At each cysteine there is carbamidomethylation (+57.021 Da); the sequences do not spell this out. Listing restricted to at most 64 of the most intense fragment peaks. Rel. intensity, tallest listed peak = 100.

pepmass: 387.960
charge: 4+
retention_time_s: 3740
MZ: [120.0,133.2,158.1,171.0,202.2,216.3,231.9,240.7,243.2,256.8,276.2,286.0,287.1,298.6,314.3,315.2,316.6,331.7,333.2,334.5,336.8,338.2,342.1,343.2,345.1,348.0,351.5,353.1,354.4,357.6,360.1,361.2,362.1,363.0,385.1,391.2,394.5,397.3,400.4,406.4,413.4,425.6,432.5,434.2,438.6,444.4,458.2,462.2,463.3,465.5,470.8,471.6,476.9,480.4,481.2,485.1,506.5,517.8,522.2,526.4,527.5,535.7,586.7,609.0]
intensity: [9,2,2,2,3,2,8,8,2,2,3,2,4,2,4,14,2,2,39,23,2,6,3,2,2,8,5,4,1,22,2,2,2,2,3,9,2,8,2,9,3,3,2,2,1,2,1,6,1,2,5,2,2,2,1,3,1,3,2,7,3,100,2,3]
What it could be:
* TVHFKVLDEFGTR (near certain, 99%)
Formula: C71H109N19O20; Monoisotopic mass: 1547.8096 Da; Share of listed intensity explained: 55%; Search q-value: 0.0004; Neutral mass: 1547.811 Da
Matched peaks: 276.2: y2+; 333.2: y3+; 338.2: b3+; 470.8: b8++; 535.7: b9++; 357.6: b9+++; 406.4: b10+++; 315.2: y3-H2O+; 348.0: b6-H2O++ or b6-NH3++; 120.0: imm. F

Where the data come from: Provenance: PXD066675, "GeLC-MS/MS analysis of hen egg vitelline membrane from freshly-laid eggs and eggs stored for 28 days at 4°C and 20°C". Sample organism: Gallus gallus. Recorded for this sample: strain: Lohmann Tradition laying hens; material: egg vitelline membrane; time: 0 days (freshly laid); treatment: none (freshly laid). The protease here was trypsin. The data come from LTQ Orbitrap Velos. Low-resolution MS/MS; allow 0.5 m/z on fragment masses.